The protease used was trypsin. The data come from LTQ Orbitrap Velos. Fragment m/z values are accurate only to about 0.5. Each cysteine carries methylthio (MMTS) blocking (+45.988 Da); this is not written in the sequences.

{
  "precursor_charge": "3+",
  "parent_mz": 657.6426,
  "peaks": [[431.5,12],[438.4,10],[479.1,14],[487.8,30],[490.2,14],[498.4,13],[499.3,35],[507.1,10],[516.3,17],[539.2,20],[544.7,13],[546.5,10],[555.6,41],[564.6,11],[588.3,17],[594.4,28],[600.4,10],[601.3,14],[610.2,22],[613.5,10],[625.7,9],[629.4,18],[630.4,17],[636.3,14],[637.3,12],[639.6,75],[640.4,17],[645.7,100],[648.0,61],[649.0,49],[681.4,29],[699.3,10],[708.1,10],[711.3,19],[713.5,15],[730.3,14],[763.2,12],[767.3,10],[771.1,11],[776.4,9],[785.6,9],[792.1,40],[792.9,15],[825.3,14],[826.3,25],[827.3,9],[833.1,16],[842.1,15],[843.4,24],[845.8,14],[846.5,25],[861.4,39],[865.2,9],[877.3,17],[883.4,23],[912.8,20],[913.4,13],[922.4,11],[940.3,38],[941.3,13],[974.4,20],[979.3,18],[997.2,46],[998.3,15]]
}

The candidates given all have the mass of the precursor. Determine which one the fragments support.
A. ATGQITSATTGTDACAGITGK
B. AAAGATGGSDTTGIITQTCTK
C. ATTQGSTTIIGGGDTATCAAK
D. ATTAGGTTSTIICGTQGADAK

Option C, ATTQGSTTIIGGGDTATCAAK.

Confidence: near certain, 99%
Peak annotations: 487.8 b10^2 | 499.3 y11^2 | 516.3 b11^2 | 539.2 y5 | 544.7 b12^2 | 555.6 y12^2 | 610.2 y6 | 681.4 b15^2 | 711.3 y7 | 713.5 y15^2 | 730.3 b8-18 | 767.3 b17^2 | 826.3 y8 | 827.3 y8 iso1 | 842.1 b18^2 | 843.4 b9-18 | 861.4 b9 | 883.4 y9 | 940.3 y10 | 941.3 y10 iso1 | 974.4 b10 | 997.2 y11 | 998.3 y11 iso1